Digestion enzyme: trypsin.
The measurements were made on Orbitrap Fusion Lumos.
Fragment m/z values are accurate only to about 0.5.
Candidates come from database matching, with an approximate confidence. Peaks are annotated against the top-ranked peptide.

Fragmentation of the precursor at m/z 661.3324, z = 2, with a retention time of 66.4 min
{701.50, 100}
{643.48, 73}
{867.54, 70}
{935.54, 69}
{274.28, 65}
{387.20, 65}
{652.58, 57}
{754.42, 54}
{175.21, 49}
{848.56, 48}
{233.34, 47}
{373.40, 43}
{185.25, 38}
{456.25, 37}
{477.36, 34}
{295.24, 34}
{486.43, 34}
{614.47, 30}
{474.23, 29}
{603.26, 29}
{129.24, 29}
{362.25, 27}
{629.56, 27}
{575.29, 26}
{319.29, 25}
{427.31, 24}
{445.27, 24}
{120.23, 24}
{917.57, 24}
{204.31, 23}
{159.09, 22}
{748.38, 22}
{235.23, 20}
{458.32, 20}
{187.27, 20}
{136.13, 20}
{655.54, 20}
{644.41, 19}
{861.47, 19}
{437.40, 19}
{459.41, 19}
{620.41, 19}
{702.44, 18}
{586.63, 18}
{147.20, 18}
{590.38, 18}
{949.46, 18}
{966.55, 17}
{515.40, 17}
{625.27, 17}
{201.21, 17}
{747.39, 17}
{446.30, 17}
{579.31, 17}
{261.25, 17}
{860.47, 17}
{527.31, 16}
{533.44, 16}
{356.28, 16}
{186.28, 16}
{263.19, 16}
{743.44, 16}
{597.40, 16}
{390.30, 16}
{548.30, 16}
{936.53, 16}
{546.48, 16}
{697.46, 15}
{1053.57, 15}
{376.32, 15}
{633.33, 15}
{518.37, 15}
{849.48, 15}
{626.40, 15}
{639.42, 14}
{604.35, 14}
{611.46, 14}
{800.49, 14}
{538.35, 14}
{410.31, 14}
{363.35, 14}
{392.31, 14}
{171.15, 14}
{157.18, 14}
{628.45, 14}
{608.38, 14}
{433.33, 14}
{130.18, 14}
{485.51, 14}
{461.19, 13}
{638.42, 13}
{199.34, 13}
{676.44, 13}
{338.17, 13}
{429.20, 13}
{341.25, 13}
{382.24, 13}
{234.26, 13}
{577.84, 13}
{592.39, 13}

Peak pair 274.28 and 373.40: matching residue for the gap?
The observed gap, 99.12, agrees with the residue mass of valine (V), 99.07.

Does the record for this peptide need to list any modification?
Yes. Reportable: cyclisation to pyroglutamate on the N-terminus and oxidation on M4.

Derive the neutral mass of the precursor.
1320.650 Da, which is the difference m/z − 1.00728 multiplied by 2.

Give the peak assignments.
175.21 (y_1 +R), 274.28 (y_2 +V), 373.40 (y_3 +V), 486.43 (y_4 +L), 614.47 (y_5 +Q), 701.50 (y_6 +S), 848.56 (y_7 +F), 935.54 (y_8 +S), 387.20 (b_4), 474.23 (b_5 +S), 949.46 (b_9), 157.18 (y_1-18), 356.28 (y_3-17), 917.57 (y_8-18), 456.25 (b_5-18), 603.26 (b_6-18), 652.58 (precursor-18^2), 120.23 (immonium F), 604.35 (b_6-18 iso1), 702.44 (y_6 iso1), 849.48 (y_7 iso1), 936.53 (y_8 iso1)

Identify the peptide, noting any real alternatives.
(-17.03)-QAGM(+15.99)SFSQLVVR, almost certain, 99%

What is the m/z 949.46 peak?
Assignment for m/z 949.46: b_9, i.e. the first 9 residues (QAGMSFSQL), charge 1+.

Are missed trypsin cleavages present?
There are none.